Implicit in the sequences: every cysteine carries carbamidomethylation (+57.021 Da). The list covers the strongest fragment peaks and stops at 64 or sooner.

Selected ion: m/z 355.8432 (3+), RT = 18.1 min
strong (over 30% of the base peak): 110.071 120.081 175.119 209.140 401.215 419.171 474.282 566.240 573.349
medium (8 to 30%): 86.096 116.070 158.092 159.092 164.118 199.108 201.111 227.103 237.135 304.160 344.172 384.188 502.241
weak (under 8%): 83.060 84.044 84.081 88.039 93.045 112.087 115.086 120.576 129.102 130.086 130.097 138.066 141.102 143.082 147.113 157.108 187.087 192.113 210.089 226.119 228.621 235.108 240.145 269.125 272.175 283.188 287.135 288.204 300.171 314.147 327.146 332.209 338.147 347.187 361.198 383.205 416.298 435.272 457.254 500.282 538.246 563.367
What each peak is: 84.044 imm E-18 | 88.039 imm D | 112.087 imm R-17 | 120.081 imm F | 157.108 y1-18 | 158.092 y1-17 | 175.119 y1 | 199.108 internal PE-28 | 201.111 y3^2 | 210.089 b3^2 | 227.103 internal PE | 240.145 b2-64 | 287.135 y2-17 | 304.160 y2 | 383.205 y3-18 | 384.188 y3-17 | 401.215 y3 | 419.171 b3 | 500.282 y4 | 502.241 b4-64 | 538.246 a4 | 566.240 b4
Best candidate: RM[Oxidation]DFVPER
Assignment confidence: 0.99
Other possibilities: none
PTMs: oxidation on M2; Molecular formula: C45H72N14O14S; Precursor error: +0.4 ppm; Organism: Toxoplasma gondii; Precursor neutral mass: 1064.508 Da

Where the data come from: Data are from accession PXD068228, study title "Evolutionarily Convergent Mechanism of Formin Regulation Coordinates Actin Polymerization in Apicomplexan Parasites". Sample organism: Toxoplasma gondii ME49. Protease used: trypsin. The mass spectrometer used for acquisition was Orbitrap Eclipse.